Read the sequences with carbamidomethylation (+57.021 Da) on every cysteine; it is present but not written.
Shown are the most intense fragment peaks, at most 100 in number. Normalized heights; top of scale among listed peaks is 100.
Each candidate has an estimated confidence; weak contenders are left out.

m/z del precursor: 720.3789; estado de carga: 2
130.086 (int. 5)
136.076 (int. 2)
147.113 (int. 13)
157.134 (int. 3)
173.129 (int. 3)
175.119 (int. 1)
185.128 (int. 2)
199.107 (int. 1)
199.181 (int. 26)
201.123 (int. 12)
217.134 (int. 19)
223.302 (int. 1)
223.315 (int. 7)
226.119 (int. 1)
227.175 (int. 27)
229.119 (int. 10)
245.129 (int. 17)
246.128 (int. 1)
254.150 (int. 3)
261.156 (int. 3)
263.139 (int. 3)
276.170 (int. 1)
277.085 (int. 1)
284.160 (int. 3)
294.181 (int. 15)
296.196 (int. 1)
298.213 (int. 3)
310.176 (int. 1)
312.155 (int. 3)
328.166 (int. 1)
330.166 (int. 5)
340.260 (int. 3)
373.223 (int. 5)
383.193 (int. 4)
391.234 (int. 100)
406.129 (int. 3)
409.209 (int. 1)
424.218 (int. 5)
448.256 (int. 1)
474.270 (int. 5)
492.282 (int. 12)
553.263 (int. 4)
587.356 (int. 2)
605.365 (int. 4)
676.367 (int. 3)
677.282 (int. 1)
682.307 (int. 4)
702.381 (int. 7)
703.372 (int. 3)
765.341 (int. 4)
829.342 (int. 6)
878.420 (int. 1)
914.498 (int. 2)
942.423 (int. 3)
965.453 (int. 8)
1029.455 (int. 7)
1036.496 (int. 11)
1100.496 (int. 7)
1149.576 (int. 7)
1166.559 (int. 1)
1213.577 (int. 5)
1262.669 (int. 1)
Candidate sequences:
1. ILIASIM[Oxidation]EEYNK, firm
PTMs: oxidation on M7
Formula: C64H106N14O21S
Calculated monoisotopic mass: 1438.7378 Da
Error: +3.8 ppm
Explained intensity: 37%
Cleavages seen: 10 of 11
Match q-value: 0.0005
Protein: dihydropyrimidine dehydrogenase (NADP(+)) (KK1_037821, A0A151REK5)
Location: 153-164
Assigned peaks: y1-NH3+ (130.086), Imm-Y (136.076), y1+ (147.113), a2+ (199.181), b2+ (227.175), y2+ (261.156), int. LIA (298.213), b3+ (340.260), int. M[Oxidation]EE (406.129), y3+ (424.218), y4+ (553.263), y5+ (682.307), y6-CH4SO+ (765.341), y6+ (829.342), y7-CH4SO+ (878.420), y7+ (942.423), y8-CH4SO+ (965.453), y8+ (1029.455), y9-CH4SO+ (1036.496), y9+ (1100.496), y10-CH4SO+ (1149.576), y10+ (1213.577), y11-CH4SO+ (1262.669)

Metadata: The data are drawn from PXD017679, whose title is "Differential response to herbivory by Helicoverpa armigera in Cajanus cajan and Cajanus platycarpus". The sample was taken from Cajanus cajan. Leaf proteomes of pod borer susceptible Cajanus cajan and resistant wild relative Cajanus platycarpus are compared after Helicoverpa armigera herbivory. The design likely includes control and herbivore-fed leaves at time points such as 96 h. Sample details: material: leaf. Digestion of the proteins employed trypsin. What were the spectra measured on? Q Exactive HF.